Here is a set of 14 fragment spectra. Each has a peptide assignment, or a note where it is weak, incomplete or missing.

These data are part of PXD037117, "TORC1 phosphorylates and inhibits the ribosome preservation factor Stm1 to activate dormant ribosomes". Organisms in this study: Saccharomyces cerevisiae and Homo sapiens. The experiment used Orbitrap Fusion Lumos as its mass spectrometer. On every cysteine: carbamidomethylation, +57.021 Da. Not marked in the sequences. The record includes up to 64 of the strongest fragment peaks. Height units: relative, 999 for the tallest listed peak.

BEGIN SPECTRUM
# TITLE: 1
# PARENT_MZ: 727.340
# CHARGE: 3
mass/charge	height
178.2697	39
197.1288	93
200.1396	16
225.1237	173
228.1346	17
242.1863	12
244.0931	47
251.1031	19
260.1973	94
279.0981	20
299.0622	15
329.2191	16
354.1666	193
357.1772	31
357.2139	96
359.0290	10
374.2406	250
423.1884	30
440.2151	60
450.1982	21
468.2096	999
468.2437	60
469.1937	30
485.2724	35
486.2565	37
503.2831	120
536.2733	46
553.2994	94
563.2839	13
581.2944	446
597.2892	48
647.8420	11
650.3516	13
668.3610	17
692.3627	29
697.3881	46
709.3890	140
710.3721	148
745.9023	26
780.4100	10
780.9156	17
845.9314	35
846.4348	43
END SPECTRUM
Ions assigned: -
Candidate: unassigned
Observed mass: 2178.998 Da

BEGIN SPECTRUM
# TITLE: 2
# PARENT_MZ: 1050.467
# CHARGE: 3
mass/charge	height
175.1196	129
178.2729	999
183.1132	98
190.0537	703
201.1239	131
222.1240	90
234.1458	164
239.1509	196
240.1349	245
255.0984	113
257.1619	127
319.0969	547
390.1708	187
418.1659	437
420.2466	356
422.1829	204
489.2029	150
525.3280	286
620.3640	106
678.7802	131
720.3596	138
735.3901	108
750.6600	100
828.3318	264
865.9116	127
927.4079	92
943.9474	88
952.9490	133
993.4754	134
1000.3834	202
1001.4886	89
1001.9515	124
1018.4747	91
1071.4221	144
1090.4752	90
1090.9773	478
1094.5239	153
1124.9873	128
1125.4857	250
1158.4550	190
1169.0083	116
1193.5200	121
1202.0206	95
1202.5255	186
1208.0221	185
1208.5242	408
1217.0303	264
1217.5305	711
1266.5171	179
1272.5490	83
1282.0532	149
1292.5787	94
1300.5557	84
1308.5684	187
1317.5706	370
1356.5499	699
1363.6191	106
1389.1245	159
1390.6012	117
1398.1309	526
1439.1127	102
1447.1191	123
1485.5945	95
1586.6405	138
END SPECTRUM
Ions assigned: -
Candidate: no peptide assigned
Observed mass: 3148.379 Da

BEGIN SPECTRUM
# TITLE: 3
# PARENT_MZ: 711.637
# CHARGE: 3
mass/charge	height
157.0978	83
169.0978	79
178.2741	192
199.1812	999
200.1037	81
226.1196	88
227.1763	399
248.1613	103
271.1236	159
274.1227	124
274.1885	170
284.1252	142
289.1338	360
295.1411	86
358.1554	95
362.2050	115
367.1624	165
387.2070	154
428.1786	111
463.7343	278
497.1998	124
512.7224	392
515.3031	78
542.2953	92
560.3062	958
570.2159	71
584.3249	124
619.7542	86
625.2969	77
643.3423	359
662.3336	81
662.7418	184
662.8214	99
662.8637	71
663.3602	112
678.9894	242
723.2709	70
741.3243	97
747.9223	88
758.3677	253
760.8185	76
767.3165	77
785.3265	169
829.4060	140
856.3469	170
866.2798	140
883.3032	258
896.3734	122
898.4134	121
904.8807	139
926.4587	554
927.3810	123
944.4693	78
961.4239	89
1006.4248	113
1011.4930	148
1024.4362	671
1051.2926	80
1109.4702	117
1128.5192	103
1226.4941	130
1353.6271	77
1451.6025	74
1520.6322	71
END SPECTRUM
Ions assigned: 169.0978 [internal-PA]; 199.1812 [a2]; 226.1196 [internal-PQ]; 227.1763 [b2]; 248.1613 [y2]; 274.1227 [internal-LC]; 284.1252 [internal-DPA]; 289.1338 [internal-CK]; 362.2050 [y3]; 387.2070 [b3]; 428.1786 [internal-PQSD]; 463.7343 [y9-H3PO4 2+]; 512.7224 [y9 2+]; 515.3031 [b4]; 542.2953 [y5-H2O]; 560.3062 [y5]; 584.3249 [b5-H3PO4]; 643.3423 [y6-H3PO4]; 741.3243 [y6]; 758.3677 [y7-H3PO4]; 760.8185 [y14-H3PO4 2+]; 829.4060 [y8-H3PO4]; 856.3469 [y7]; 904.8807 [y16-H3PO4 2+]; 926.4587 [y9-H3PO4]; 927.3810 [y8]; 961.4239 [y17-H3PO4 2+]; 1006.4248 [y9-H2O]; 1011.4930 [b9-H3PO4]; 1024.4362 [y9]; 1109.4702 [b9]; 1128.5192 [y11-H3PO4]; 1226.4941 [y11]; 1353.6271 [y13-H3PO4]; 1451.6025 [y13]; 1520.6322 [y14-H3PO4]
Candidate: ILCKS(+79.97)PQSDPADT(+79.97)PTNTK (secure)
Calculated mass: 2131.8898 Da
Share of listed intensity explained: 71%
Observed mass: 2131.889 Da

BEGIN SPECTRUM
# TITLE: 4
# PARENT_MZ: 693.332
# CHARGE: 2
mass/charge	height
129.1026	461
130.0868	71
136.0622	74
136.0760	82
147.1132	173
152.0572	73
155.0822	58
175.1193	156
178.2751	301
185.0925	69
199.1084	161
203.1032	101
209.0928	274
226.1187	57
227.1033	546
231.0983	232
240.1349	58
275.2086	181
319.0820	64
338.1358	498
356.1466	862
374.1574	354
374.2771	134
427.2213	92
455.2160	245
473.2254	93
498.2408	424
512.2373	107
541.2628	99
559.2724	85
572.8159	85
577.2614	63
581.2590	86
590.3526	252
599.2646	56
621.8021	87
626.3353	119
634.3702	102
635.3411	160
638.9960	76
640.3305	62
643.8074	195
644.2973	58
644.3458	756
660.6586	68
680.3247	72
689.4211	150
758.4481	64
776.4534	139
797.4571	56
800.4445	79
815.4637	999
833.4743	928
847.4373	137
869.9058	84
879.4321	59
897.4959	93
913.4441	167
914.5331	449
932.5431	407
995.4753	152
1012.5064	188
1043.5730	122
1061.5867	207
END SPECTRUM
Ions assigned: 129.1026 [y1-H2O]; 130.0868 [y1-NH3]; 147.1132 [y1]; 203.1032 [internal-TE-CO]; 227.1033 [b2-H2O]; 231.0983 [internal-TE]; 275.2086 [y2]; 356.1466 [b3-H2O]; 374.1574 [b3]; 374.2771 [y3]; 455.2160 [b4-H2O]; 473.2254 [b4]; 498.2408 [y9-NH3 2+]; 512.2373 [b5-H2O]; 572.8159 [y11-H3PO4 2+]; 590.3526 [y5]; 599.2646 [b6-H3PO4]; 621.8021 [y11 2+]; 644.3458 [precursor-H3PO4 2+]; 689.4211 [y6]; 758.4481 [y7-H3PO4]; 815.4637 [y8-H3PO4]; 913.4441 [y8]; 914.5331 [y9-H3PO4]; 995.4753 [y9-NH3]; 1012.5064 [y9]; 1043.5730 [y10-H3PO4]
Candidate: (+42.01)-TTEVGS(+79.97)VSEVKK (probable)
Calculated mass: 1384.6487 Da
Share of listed intensity explained: 58%
Observed mass: 1384.649 Da

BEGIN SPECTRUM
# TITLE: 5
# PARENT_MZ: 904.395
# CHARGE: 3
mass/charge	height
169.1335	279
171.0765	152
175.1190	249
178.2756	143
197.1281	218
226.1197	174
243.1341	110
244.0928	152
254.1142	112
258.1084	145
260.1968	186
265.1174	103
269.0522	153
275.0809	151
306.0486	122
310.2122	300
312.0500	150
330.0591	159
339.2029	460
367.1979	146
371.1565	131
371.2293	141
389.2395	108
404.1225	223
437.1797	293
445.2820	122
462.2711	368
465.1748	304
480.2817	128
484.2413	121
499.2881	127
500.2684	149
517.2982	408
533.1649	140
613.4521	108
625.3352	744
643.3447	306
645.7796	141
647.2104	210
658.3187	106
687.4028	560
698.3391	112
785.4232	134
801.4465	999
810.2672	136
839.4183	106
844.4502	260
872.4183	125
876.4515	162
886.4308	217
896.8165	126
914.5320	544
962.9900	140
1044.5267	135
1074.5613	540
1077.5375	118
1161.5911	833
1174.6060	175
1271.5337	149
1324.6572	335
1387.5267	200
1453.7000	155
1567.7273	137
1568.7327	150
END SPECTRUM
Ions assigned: 169.1335 [internal-PV-CO]; 171.0765 [b2-H3PO4]; 197.1281 [internal-PV]; 243.1341 [internal-EL]; 244.0928 [internal-EN]; 258.1084 [internal-QE]; 260.1968 [y2]; 269.0522 [b2]; 275.0809 [internal-NC]; 310.2122 [internal-PVL]; 367.1979 [b4-H3PO4]; 371.2293 [y3-H2O]; 389.2395 [y3]; 404.1225 [internal-NCE]; 437.1797 [a4]; 465.1748 [b4]; 480.2817 [b5-H3PO4]; 499.2881 [y4-H2O]; 500.2684 [y4-NH3]; 517.2982 [y4]; 533.1649 [internal-CENE]; 643.3447 [b6-H3PO4]; 687.4028 [y6]; 801.4465 [y7]; 914.5320 [y8]; 1074.5613 [y9]; 1161.5911 [y10]; 1324.6572 [y11]; 1387.5267 [b11]; 1453.7000 [y12]
Candidate: ST(+79.97)PVLYNCENEYSCINGIQELK (favoured); alternatively S(+79.97)TPVLYNCENEYSCINGIQELK (outside chance)
The doubt is over which residue is modified.
Observed mass: 2710.163 Da

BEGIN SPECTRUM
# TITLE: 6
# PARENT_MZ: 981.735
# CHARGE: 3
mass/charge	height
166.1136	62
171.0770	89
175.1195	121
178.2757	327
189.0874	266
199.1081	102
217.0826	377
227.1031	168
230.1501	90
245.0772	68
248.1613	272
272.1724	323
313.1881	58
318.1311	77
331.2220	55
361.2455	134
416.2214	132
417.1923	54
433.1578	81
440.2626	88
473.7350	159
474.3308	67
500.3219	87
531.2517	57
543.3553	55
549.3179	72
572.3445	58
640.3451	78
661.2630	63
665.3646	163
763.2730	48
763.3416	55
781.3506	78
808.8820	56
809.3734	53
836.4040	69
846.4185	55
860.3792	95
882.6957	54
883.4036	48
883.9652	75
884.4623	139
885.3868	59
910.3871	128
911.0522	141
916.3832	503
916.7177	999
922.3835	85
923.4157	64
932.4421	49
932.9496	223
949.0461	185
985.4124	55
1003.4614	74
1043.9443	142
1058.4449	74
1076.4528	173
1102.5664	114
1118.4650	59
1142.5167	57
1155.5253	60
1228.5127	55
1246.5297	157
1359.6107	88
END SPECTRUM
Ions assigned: 189.0874 [a2]; 217.0826 [b2]; 230.1501 [y2-H2O]; 248.1613 [y2]; 313.1881 [internal-PSK]; 318.1311 [b3]; 361.2455 [y3]; 433.1578 [b4]; 474.3308 [y4]; 543.3553 [y5-H3PO4]; 763.2730 [b7]; 808.8820 [b15 2+]; 809.3734 [b15 2+ iso1]; 885.3868 [y15-H3PO4 2+]; 985.4124 [y8-H3PO4]; 1058.4449 [b10-H2O]; 1076.4528 [b10]; 1142.5167 [y20-H3PO4 2+]
Candidate: SETDENSGKQPSKLDEDDS(+79.97)CS(+79.97)LLTK (probable)
Calculated mass: 2942.1777 Da
Share of listed intensity explained: 25%
Observed mass: 2942.183 Da

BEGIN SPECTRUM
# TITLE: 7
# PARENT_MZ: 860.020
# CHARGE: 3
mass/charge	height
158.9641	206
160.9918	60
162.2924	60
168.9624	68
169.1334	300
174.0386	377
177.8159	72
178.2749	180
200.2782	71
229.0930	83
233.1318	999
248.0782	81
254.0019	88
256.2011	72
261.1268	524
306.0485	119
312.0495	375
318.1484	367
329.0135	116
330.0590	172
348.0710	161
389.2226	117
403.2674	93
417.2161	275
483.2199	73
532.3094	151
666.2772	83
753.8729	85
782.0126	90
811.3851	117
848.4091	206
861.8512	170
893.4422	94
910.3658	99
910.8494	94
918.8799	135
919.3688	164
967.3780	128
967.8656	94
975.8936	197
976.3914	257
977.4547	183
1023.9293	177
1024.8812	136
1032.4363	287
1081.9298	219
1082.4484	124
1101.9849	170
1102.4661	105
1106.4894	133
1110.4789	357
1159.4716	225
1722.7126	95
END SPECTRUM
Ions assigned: 229.0930 [internal-NN]; 233.1318 [a2]; 261.1268 [b2]; 318.1484 [b3]; 389.2226 [a4]; 403.2674 [y3]; 417.2161 [b4]; 532.3094 [y4]; 848.4091 [y7]; 861.8512 [y15-H3PO4 2+]; 910.8494 [y15 2+]; 918.8799 [y16-H3PO4 2+]; 919.3688 [y16-H3PO4 2+ iso1]; 967.8656 [y16 2+]; 975.8936 [y17-H3PO4 2+]; 976.3914 [y17-H3PO4 2+ iso1]; 977.4547 [y8]; 1024.8812 [y17 2+]; 1032.4363 [y18-H3PO4 2+]; 1106.4894 [y9]; 1110.4789 [y20-H3PO4 2+]; 1159.4716 [y20 2+]; 1722.7126 [y15-H3PO4]
Candidate: M(+15.99)IGVLNNS(+79.97)SESDEEESNDEKQK (uncertain); alternatively M(+15.99)IGVLNNSS(+79.97)ESDEEESNDEKQK (outside chance); alternatively M(+15.99)IGVLNNSSES(+79.97)DEEESNDEKQK (outside chance)
The doubt is over which residue is modified.
Observed mass: 2577.038 Da

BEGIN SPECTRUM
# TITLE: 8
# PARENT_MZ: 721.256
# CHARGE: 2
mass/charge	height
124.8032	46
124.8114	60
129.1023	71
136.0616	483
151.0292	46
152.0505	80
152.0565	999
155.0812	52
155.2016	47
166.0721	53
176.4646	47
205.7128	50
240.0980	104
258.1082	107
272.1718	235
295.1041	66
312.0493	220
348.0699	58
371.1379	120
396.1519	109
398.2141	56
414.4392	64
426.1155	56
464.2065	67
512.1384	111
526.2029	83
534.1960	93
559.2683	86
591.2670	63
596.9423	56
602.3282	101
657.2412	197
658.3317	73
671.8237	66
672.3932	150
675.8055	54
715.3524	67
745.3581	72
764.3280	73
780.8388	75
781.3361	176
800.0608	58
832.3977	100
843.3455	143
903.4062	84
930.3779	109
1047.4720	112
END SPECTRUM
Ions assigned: 272.1718 [y2]; 512.1384 [b4]; 526.2029 [y4]; 559.2683 [y5-H3PO4]; 657.2412 [y5]; 658.3317 [y6-H3PO4]; 745.3581 [y7-H3PO4]; 832.3977 [y8-H3PO4]; 843.3455 [y7]; 930.3779 [y8]
Candidate: (+42.01)-SS(+79.97)NTSSVMSS(+79.97)PR (uncertain); alternatively (+42.01)-S(+79.97)SNTSSVMSS(+79.97)PR (uncertain); alternatively (+42.01)-SSNT(+79.97)SSVMSS(+79.97)PR (outside chance)
The doubt is over which residue is modified.
Observed mass: 1440.497 Da

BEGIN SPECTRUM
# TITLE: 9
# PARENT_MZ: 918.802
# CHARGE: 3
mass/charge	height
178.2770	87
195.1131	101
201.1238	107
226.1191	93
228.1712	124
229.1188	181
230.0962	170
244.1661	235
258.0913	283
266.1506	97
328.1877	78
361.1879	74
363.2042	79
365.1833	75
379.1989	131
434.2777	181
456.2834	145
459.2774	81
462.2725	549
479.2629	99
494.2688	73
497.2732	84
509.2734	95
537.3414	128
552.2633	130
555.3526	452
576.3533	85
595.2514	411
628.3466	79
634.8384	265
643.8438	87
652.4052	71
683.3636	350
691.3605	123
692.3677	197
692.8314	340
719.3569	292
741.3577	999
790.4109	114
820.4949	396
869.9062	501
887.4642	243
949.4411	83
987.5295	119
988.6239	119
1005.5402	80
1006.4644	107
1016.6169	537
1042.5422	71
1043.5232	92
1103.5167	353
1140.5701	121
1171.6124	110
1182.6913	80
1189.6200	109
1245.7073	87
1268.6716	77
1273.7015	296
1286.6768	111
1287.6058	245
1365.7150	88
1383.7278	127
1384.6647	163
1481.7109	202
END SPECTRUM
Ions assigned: 195.1131 [internal-PP]; 201.1238 [a2]; 228.1712 [internal-VK]; 229.1188 [b2]; 230.0962 [internal-PC-CO]; 244.1661 [y2]; 258.0913 [internal-PC]; 266.1506 [internal-PPA]; 328.1877 [b3]; 363.2042 [internal-PPAP]; 379.1989 [internal-PPPS]; 456.2834 [b4]; 459.2774 [b9 2+]; 462.2725 [internal-PPAPV]; 497.2732 [y5-H3PO4]; 509.2734 [internal-PGPSAV]; 537.3414 [b5-H2O]; 552.2633 [y11 2+]; 555.3526 [b5]; 595.2514 [y5]; 628.3466 [b12-H2O 2+]; 643.8438 [y14-H3PO4 2+]; 652.4052 [b6]; 692.3677 [y15-H3PO4 2+]; 692.8314 [y14 2+]; 741.3577 [y15 2+]; 820.4949 [b8]; 869.9062 [y17 2+]; 949.4411 [y9]; 988.6239 [a10]; 1005.5402 [y11-H3PO4]; 1006.4644 [y10]; 1016.6169 [b10]; 1103.5167 [y11]; 1189.6200 [y13-H3PO4]; 1245.7073 [a12]; 1273.7015 [b12]; 1286.6768 [y14-H3PO4]; 1287.6058 [y13]; 1383.7278 [y15-H3PO4]; 1384.6647 [y14]; 1481.7109 [y15]
Candidate: VEVKVPPAPVPCPPPSPGPSAVPSS(+79.97)PK (probable); alternatively VEVKVPPAPVPCPPPSPGPSAVPS(+79.97)SPK (outside chance)
The doubt is over which residue is modified.
Calculated mass: 2753.3863 Da
Share of listed intensity explained: 75%
Observed mass: 2753.384 Da

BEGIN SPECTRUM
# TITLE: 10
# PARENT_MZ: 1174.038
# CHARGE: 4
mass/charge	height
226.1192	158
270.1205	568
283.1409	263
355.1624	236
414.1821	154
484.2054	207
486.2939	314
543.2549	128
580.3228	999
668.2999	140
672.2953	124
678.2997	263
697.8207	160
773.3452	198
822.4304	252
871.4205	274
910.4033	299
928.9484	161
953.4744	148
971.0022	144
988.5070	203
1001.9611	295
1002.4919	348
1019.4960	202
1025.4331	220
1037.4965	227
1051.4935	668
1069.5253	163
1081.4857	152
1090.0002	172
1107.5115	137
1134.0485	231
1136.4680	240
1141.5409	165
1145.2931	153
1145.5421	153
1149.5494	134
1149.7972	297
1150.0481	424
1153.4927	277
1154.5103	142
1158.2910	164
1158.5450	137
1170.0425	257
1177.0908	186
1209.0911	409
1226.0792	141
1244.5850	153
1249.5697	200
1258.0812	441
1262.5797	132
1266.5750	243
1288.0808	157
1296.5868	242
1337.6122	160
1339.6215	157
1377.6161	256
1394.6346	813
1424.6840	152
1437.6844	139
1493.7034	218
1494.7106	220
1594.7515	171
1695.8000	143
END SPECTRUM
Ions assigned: -
Candidate: unassigned
Observed mass: 4692.123 Da

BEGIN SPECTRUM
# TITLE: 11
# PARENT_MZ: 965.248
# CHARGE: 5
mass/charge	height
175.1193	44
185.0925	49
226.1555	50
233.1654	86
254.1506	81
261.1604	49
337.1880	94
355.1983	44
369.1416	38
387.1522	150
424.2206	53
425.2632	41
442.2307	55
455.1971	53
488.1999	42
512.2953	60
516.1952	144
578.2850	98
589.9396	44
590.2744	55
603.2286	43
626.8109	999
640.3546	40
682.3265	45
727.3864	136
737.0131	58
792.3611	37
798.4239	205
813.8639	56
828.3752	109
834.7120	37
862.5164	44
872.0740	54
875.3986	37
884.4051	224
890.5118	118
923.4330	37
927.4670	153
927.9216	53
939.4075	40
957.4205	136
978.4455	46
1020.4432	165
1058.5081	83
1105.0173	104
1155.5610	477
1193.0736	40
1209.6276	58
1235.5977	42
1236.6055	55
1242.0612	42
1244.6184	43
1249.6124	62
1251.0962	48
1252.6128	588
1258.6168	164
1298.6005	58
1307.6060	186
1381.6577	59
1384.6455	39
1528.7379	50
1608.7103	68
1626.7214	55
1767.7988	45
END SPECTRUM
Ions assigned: 175.1193 [y1]; 185.0925 [internal-SP]; 233.1654 [a2]; 254.1506 [internal-PGV]; 261.1604 [b2]; 355.1983 [internal-PGVT]; 387.1522 [internal-PSSD]; 425.2632 [y3]; 442.2307 [internal-PGVTS]; 455.1971 [internal-EPPM]; 512.2953 [y4]; 516.1952 [internal-PSSDE]; 578.2850 [y10 2+]; 589.9396 [y16 3+]; 590.2744 [y16 3+ iso1]; 626.8109 [y11 2+]; 640.3546 [y5]; 682.3265 [y12-H2O 2+]; 727.3864 [y6]; 737.0131 [y21 3+]; 792.3611 [y14 2+]; 798.4239 [y7]; 813.8639 [b13-H3PO4 2+]; 872.0740 [b21 3+]; 875.3986 [y16-H2O 2+]; 884.4051 [y16 2+]; 923.4330 [b23 3+]; 927.4670 [y8]; 927.9216 [y17 2+]; 978.4455 [y18 2+]; 1020.4432 [b8-H3PO4]; 1058.5081 [y9]; 1105.0173 [y21 2+]; 1155.5610 [y10]; 1235.5977 [y34 3+]; 1242.0612 [b20-H2O 2+]; 1252.6128 [y11]; 1258.6168 [b21-H3PO4 2+]; 1298.6005 [b21-H2O 2+]; 1307.6060 [b21 2+]; 1381.6577 [y12]; 1384.6455 [b23 2+]; 1626.7214 [b13-H3PO4]; 1767.7988 [y16]
Candidate: FLMECRNS(+79.97)PVTKT(+79.97)PPRDLPTIPGVTSPSSDEPPMEASQSHLR (favoured); alternatively FLMECRNS(+79.97)PVT(+79.97)KTPPRDLPTIPGVTSPSSDEPPMEASQSHLR (outside chance)
The doubt is over which residue is modified.
Observed mass: 4821.204 Da

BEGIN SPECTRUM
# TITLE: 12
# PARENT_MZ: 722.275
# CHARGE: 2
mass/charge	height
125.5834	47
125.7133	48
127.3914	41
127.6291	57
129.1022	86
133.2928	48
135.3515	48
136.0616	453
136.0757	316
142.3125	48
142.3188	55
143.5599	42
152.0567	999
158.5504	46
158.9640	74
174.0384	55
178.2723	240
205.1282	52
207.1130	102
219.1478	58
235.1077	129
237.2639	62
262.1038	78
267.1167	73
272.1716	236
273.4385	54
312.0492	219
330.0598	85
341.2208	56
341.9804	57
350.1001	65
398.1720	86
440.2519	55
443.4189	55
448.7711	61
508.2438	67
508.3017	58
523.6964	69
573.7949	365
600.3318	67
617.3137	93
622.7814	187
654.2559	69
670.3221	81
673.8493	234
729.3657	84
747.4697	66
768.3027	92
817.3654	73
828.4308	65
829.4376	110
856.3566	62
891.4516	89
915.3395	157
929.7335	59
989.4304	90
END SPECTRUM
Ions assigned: 136.0757 [imm Y]; 207.1130 [a2]; 235.1077 [b2]; 272.1716 [y2]; 398.1720 [b3]; 523.6964 [y8 2+]; 654.2559 [y5]; 670.3221 [y6-H3PO4]; 768.3027 [y6]; 817.3654 [y7-H3PO4]; 915.3395 [y7]
Candidate: YAYMM(+15.99)NSQS(+79.97)PR (probable); alternatively YAYMM(+15.99)NS(+79.97)QSPR (outside chance)
The doubt is over which residue is modified.
Calculated mass: 1442.5360 Da
Share of listed intensity explained: 22%
Observed mass: 1442.535 Da

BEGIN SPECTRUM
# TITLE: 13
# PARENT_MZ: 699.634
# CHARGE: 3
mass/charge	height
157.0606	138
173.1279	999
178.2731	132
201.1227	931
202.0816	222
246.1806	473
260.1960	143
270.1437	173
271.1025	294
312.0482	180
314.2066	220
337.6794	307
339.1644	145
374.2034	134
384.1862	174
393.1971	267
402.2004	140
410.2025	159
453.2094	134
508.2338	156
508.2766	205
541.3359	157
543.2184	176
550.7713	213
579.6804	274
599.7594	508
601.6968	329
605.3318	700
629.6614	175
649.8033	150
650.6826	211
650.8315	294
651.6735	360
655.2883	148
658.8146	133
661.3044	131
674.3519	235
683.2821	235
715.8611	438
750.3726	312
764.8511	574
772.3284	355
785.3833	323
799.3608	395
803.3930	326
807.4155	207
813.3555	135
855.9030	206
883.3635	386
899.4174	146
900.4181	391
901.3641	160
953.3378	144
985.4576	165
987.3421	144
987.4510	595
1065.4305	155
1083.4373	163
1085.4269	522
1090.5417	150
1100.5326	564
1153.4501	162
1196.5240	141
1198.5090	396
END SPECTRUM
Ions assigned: 202.0816 [b3]; 260.1960 [y2]; 271.1025 [b4-H2O]; 337.6794 [y6-H3PO4 2+]; 374.2034 [a5]; 384.1862 [b5-H2O]; 402.2004 [b5]; 508.2766 [y4]; 541.3359 [y5-CH4SO]; 605.3318 [y5]; 649.8033 [y11-H2O 2+]; 658.8146 [y11 2+]; 674.3519 [y6-H3PO4]; 715.8611 [y13-H3PO4 2+]; 764.8511 [y13 2+]; 772.3284 [y6]; 799.3608 [y14-H3PO4 2+]; 803.3930 [y7-H3PO4]; 855.9030 [y15-H3PO4 2+]; 883.3635 [y7-H2O]; 899.4174 [y16-H3PO4 2+]; 901.3641 [y7]; 985.4576 [b11-H3PO4]; 1065.4305 [b11-H2O]; 1083.4373 [b11]; 1090.5417 [y10-H3PO4]; 1196.5240 [b12]
Candidate: GGSSLS(+79.97)PDKSSLES(+79.97)PTM(+15.99)LK (secure)
Calculated mass: 2095.8786 Da
Share of listed intensity explained: 38%
Observed mass: 2095.880 Da

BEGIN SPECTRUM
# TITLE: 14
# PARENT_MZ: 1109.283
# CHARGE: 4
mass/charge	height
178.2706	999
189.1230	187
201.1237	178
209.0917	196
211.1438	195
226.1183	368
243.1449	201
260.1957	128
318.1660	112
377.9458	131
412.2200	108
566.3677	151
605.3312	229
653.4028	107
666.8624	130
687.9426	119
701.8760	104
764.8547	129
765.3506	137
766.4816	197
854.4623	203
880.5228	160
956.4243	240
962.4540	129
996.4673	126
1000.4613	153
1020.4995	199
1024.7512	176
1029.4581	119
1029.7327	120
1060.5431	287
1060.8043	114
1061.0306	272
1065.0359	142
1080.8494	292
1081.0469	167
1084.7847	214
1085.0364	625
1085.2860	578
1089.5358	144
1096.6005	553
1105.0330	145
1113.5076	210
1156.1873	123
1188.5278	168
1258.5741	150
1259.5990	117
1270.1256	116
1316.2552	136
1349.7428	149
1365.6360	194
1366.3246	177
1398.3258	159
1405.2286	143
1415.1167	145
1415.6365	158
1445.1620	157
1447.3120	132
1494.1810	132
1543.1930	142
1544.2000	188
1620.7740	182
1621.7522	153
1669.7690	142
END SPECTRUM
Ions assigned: -
Candidate: no reliable match
Observed mass: 4433.103 Da